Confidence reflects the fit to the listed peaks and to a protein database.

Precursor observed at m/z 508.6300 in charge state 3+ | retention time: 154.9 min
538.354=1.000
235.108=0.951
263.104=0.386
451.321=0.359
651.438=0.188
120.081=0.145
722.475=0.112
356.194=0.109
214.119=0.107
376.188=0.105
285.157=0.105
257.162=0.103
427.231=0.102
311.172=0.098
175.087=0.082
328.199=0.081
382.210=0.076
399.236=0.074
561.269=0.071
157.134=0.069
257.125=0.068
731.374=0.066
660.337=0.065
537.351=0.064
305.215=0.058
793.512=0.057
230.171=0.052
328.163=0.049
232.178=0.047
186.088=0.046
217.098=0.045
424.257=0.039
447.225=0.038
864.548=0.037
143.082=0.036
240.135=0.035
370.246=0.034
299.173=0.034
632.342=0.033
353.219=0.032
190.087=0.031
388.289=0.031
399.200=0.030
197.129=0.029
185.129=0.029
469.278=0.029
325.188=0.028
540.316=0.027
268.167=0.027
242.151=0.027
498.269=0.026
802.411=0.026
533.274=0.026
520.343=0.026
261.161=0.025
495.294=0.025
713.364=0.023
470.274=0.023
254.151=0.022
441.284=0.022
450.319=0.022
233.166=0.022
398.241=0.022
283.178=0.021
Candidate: DFLAGGVAAAISK[TMTpro]
Est. probability: 99%
Modified residues: a TMTpro tag on K13 | Elemental formula: C63[13C]7H115N15[15N]2O20 | Matched intensity: 73% | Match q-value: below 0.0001 | From protein: ADP/ATP translocase 2 (Slc25a5, P51881) | Location: 11-23 | Organism: Mus musculus
Peak annotations: imm F = 120.08; int AA = 143.08; int LA-CO = 157.13; int LA = 185.13; int AGG = 186.09; int GGV = 214.12; int FL-CO = 233.17; a2 = 235.11; int LAG = 242.15; int FL = 261.16; b2 = 263.10; int AGGV = 285.16; int LAGG = 299.17; cleaved tag = 305.22; b3 = 376.19; b4 = 447.23; y1 = 451.32; y2-H2O = 520.34; a6 = 533.27; y2 = 538.35; b6 = 561.27; a7 = 632.34; y3 = 651.44; b7 = 660.34; b8-H2O = 713.36; y4 = 722.48; b8 = 731.37; y5 = 793.51; b9 = 802.41; y6 = 864.55

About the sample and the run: Taxon: Mus musculus. Cleavage enzyme: trypsin. Source instrument: Orbitrap Fusion.